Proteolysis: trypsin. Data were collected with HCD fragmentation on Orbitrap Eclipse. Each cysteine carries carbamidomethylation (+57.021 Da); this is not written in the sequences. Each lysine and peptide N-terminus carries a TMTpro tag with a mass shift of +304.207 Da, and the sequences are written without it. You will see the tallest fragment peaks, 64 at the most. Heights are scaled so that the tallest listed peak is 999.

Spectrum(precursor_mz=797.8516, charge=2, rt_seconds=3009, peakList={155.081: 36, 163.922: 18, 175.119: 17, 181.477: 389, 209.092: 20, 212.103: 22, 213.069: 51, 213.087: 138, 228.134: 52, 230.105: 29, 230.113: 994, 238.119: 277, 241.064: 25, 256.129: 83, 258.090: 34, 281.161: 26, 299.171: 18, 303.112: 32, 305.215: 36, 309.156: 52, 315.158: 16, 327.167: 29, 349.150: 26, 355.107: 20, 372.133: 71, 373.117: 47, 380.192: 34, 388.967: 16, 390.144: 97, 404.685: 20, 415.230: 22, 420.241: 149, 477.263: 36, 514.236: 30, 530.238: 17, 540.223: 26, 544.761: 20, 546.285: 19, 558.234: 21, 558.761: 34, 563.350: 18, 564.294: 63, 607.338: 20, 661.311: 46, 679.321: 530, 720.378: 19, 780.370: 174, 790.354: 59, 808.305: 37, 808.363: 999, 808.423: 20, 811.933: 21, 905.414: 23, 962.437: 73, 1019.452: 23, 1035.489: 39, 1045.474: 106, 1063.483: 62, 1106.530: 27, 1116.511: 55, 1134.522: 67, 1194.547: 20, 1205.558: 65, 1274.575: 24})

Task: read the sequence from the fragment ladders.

Precursor: m/z 797.8516; charge: 2+; neutral mass: 1593.689 Da.

Series: b; read from: N-terminus; start: a proton (1.007):
b1 420.241: +419.234 = D with the terminal +304.21
b2 477.263: +57.022 = G
b3 564.294: +87.031 = S
b4 679.321: +115.027 = D
b5 808.363: +129.042 = E
b6 905.414: +97.051 = P
b7 962.437: +57.023 = G
b8 1063.483: +101.046 = T
b9 1134.522: +71.039 = A
b10 1205.558: +71.036 = A
(MH+ - H2O) less the final b ion: 371.13 = a gap of unknown composition

Combined: DGSDEPGTAA<gap 371.13>. These steps give only the mass of each gap.

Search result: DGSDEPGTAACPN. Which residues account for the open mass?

- C(cam)PN: calculated 371.126, observed 371.13
The peptide's calculated mass is 1593.690 Da.

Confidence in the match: high, 99%
Assignments: 808.363 b5; 230.113 y2; 679.321 b4; 238.119 int(PGT-H2O); 780.370 a5; 420.241 b1; 213.087 y2-NH3; 1045.474 b8-H2O; 390.144 y3; 256.129 int(PGT); 962.437 b7; 372.133 y3-H2O; 1134.522 b9; 1205.558 b10; 564.294 b3; 1063.483 b8; 790.354 b5-H2O; 1116.511 b9-H2O; 373.117 y3-NH3; 661.311 b4-H2O; 1035.489 a8; 305.215 tag ion; 155.081 int(PG); 477.263 b2; 258.090 int(CP); 303.112 int(AAC); 327.167 int(PGTA); 1106.530 a9; 905.414 b6; 212.103 y2-H2O; 558.234 int(PGTAAC); 546.285 b3-H2O